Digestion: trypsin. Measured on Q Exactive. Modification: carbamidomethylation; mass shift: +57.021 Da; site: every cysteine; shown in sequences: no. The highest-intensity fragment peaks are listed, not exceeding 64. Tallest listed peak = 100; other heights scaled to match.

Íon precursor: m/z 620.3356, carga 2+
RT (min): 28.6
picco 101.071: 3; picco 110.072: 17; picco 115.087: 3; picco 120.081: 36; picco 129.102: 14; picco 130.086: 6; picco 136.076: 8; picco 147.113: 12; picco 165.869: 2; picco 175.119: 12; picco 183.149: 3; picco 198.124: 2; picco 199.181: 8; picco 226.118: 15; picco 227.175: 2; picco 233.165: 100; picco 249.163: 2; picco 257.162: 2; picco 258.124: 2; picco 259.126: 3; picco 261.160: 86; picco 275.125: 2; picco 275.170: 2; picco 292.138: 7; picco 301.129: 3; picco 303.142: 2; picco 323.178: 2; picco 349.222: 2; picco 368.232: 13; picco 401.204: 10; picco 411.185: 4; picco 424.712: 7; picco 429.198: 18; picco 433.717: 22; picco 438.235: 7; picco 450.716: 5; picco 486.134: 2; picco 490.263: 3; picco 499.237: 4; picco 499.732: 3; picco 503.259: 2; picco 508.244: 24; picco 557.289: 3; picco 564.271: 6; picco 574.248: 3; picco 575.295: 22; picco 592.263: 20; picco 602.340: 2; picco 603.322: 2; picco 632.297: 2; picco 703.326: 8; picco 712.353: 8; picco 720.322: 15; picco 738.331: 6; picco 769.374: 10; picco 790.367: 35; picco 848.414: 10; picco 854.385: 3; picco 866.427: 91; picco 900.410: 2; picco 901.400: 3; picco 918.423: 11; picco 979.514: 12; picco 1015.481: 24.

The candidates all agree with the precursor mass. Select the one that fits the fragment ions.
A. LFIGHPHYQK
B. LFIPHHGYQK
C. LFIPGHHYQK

Candidate C, LFIPGHHYQK.

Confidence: 99%
Fragment assignments:
| m/z | ion |
|---|---|
| 147.113 | y1 +K |
| 275.170 | y2 +Q |
| 438.235 | y3 +Y |
| 575.295 | y4 +H |
| 712.353 | y5 +H |
| 769.374 | y6 +G |
| 866.427 | y7 +P |
| 433.717 | y7 2+ |
| 979.514 | y8 +I |
| 490.263 | y8 2+ |
| 261.160 | b2 +LF |
| 129.102 | y1-H2O |
| 130.086 | y1-NH3 |
| 257.162 | y2-H2O |
| 233.165 | a2 |
| 275.125 | internal HH |
| 292.138 | internal PGH |
| 301.129 | internal HY |
| 429.198 | internal PGHH |
| 592.263 | internal PGHHY |
| 720.322 | internal PGHHYQ |
| 101.071 | Q immonium |
| 110.072 | H immonium |
| 120.081 | F immonium |
| 136.076 | Y immonium |
Another precursor seems to contribute: LLPQSAEEQAR [z=2] - y1 175.119, b2 227.175, y4 503.259, y5 632.297, y7 790.367, y8 918.423, y9 1015.481